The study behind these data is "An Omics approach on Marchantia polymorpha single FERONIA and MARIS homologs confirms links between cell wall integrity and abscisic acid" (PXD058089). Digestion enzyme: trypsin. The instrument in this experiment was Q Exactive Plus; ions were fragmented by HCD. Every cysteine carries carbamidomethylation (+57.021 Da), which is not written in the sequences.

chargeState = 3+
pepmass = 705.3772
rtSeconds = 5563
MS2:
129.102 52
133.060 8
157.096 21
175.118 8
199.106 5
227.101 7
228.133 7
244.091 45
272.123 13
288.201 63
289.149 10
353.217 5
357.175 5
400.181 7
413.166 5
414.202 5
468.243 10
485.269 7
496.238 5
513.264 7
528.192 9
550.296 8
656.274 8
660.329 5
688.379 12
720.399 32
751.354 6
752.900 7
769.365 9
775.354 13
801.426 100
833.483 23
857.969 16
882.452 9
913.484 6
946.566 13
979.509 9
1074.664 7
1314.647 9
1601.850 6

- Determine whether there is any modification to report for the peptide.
  None.

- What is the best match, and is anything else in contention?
  GVDQLPEGEDKLLGIFDLR
Probability correct: 0.99
Alternatives: none in contention

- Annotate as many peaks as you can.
  175.118 (y1) | 288.201 (y2) | 550.296 (y4) | 720.399 (y6) | 833.483 (y7) | 946.566 (y8) | 1074.664 (y9) | 688.379 (y12²⁺) | 752.900 (y13²⁺) | 1601.850 (y14) | 801.426 (y14²⁺) | 857.969 (y15²⁺) | 979.509 (y17²⁺) | 157.096 (b2) | 272.123 (b3) | 400.181 (b4) | 513.264 (b5) | 913.484 (y16-NH3²⁺) | 496.238 (b5-NH3) | 129.102 (a2) | 485.269 (a5) | 199.106 (internal-PE-CO) | 227.101 (internal-PE) | 244.091 (internal-DQ) | 357.175 (internal-DQL) | 413.166 (internal-PEGE) | 468.243 (internal-QLPE) | 528.192 (internal-PEGED)